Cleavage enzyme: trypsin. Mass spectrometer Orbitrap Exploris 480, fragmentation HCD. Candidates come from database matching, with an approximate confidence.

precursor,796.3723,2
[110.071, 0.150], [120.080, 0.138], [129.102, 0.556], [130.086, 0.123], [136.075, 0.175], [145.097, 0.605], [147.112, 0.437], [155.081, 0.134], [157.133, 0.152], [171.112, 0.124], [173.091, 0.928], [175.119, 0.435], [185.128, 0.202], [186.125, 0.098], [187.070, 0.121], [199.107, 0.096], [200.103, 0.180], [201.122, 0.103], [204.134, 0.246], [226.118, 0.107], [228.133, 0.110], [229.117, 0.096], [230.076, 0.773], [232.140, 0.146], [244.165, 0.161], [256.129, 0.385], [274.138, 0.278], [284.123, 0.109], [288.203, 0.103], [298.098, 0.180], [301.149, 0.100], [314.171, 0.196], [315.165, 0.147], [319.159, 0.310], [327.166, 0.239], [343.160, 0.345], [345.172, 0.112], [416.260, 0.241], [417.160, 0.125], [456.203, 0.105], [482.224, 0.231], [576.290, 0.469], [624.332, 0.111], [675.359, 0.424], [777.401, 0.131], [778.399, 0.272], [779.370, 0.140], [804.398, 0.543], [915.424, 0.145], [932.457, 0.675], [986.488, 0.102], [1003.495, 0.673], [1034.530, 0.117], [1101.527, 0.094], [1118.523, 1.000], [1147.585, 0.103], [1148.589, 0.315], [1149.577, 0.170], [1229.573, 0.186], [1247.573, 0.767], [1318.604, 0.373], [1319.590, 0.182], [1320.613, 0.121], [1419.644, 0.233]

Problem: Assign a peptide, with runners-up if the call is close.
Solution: TATADQAEEVCGQIR
Certainty: very strong

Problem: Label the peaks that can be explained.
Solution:
| m/z | ion |
|---|---|
| 145.097 | a2 |
| 155.081 | b2-H2O |
| 173.091 | b2 |
| 175.119 | y1 |
| 256.129 | b3-H2O |
| 274.138 | b3 |
| 288.203 | y2 |
| 327.166 | b4-H2O |
| 345.172 | b4 |
| 416.260 | y3 |
| 576.290 | y5 |
| 675.359 | y6 |
| 804.398 | y7 |
| 915.424 | y8-H2O |
| 1247.573 | y11 |
| 1318.604 | y12 |
| 1419.644 | y13 |